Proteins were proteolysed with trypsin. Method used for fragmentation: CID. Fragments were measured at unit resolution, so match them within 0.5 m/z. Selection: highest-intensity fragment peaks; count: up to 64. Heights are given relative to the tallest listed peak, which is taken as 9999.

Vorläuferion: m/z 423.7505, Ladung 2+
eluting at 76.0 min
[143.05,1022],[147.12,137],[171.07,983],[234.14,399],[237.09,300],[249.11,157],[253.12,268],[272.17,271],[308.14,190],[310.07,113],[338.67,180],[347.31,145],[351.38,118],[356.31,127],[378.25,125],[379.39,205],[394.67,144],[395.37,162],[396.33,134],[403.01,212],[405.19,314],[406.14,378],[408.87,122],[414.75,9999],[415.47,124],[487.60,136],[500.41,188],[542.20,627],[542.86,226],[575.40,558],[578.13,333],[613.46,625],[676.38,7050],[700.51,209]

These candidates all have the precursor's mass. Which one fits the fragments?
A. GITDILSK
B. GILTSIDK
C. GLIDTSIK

Candidate A: GITDILSK.

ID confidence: 99%
Marked peaks: y2 234.14 | y5 575.40 | y6 676.38 | b2 171.07 | b3 272.17 | b6 613.46 | b7 700.51 | a2 143.05 | p-H2O²⁺ 414.75